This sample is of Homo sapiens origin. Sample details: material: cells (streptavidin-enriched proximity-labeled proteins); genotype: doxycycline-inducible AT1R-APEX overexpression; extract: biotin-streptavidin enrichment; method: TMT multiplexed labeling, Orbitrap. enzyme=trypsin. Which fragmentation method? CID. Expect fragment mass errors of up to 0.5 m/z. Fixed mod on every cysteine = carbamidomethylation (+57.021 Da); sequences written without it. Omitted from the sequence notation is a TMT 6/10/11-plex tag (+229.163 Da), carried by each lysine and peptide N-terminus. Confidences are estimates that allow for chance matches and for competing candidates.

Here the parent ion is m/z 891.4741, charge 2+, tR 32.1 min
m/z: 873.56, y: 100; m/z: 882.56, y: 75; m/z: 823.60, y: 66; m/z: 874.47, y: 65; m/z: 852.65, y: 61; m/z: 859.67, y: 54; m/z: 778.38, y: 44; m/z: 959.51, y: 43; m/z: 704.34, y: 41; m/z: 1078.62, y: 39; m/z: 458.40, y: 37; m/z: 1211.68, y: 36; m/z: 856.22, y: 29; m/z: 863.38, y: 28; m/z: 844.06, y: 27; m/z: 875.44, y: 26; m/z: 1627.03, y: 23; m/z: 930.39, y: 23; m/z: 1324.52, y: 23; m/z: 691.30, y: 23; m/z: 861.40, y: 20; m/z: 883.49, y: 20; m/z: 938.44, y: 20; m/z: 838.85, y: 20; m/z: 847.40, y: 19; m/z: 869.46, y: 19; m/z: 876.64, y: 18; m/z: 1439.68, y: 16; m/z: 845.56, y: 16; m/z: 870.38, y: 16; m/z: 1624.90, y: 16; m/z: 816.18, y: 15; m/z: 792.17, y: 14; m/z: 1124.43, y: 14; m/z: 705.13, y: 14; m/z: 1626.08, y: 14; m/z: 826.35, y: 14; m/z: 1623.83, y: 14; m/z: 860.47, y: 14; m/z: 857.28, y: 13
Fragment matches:
- 458.40: b2
- 704.34: y4-18
- 823.60: y5
- 826.35: b6-18
- 882.56: precursor-18(2+)
- 938.44: y6
- 959.51: b7
- 1124.43: y8
- 1211.68: y9
- 1324.52: y10
- 1439.68: y11
Candidate: LDLSSVDTGECK 0.98
PTMs: only the fixed ones | Chemical formula: C69[13C]8H130N16[15N]2O27S | Theoretical neutral mass: 1780.9283 Da | Bond coverage: 6 of 11 | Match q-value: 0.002 | Source protein: 1-phosphatidylinositol 4,5-bisphosphate phosphodiesterase eta-1 (PLCH1, Q4KWH8) | Precursor neutral mass: 1780.934 Da | Stretches of unproven order: S5-V6, T8-K12